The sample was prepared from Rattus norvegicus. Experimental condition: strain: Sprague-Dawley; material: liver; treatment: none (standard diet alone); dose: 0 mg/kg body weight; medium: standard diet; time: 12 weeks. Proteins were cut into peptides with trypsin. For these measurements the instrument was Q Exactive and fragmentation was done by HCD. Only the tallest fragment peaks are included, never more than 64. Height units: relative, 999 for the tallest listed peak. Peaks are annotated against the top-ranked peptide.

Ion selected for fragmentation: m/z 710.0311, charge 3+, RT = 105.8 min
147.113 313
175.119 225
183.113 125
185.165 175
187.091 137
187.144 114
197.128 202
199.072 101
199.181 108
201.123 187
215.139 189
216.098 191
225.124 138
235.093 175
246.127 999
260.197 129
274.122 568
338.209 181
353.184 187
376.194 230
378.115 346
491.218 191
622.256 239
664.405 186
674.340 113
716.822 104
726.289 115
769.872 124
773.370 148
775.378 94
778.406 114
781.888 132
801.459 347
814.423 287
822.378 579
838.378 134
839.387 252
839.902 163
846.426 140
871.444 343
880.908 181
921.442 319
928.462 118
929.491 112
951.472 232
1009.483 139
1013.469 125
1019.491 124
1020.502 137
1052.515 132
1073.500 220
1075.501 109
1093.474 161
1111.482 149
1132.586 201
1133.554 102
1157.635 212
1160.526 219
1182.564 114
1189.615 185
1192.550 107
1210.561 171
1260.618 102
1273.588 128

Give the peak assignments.
y1 +K 147.113
y9 1019.491
y10 +L 1132.586
y11 +Q 1260.618
y12++ +S 674.340
y14++ +SQ 781.888
y15++ +D 839.387
b2 +(pyro)-QL 225.124
b3 +L 338.209
y14-NH3++ 773.370
b14-NH3++ 775.378
a2 197.128
y9 isotope 1020.502

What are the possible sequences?
(pyro)-QLLLDSQSQLEEAKSEAQK
Confidence in the match: 95%

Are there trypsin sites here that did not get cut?
1, on the C-terminal side of K14.

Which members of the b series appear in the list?
b2 and b3.

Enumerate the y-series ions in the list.
y1, y9, y10, y11, y12, y14 and y15.

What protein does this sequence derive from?
Ribosome-binding protein 1 (Rrbp1, F1M853), residues 1275 to 1293.